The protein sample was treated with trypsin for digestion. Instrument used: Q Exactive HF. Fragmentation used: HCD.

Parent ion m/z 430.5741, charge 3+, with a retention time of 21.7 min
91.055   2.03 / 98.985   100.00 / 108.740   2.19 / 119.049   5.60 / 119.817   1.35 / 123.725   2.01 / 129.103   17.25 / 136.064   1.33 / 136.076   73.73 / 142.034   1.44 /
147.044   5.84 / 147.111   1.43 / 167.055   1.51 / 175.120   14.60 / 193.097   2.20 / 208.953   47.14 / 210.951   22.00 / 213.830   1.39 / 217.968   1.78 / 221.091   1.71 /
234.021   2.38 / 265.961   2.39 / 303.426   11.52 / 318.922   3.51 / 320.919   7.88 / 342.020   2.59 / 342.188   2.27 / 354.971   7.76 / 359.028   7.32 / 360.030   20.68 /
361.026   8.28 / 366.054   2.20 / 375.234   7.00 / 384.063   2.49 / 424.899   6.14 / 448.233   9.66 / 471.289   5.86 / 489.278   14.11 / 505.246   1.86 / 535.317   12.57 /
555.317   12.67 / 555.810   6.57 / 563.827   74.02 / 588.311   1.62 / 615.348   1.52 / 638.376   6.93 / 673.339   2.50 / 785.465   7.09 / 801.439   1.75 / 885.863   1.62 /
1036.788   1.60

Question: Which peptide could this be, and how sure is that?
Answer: YGQRPAKNTVR
Probability correct: 99%

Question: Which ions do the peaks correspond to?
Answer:
175.120 y1
375.234 y3
489.278 y4
785.465 y7
471.289 y8(2+)
535.317 y9(2+)
563.827 y10(2+)
221.091 b2
505.246 b4
673.339 b6
801.439 b7
555.317 y10-17(2+)
193.097 a2
424.899 parent-17(3+)
342.188 internal GQR
136.076 Imm-Y

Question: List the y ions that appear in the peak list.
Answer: y1, y3, y4, y7, y8, y9 and y10.

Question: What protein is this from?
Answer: Large ribosomal subunit protein eL28 (Dvir\GJ15527, B4MFW1), residues 73 to 83.

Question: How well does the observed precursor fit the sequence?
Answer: The error is +0.4 ppm, given a calculated m/z of 430.5739.

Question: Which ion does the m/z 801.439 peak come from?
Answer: Ion: b7. m/z: 801.439. Corresponds to the first 7 residues (YGQRPAK), charge 1+.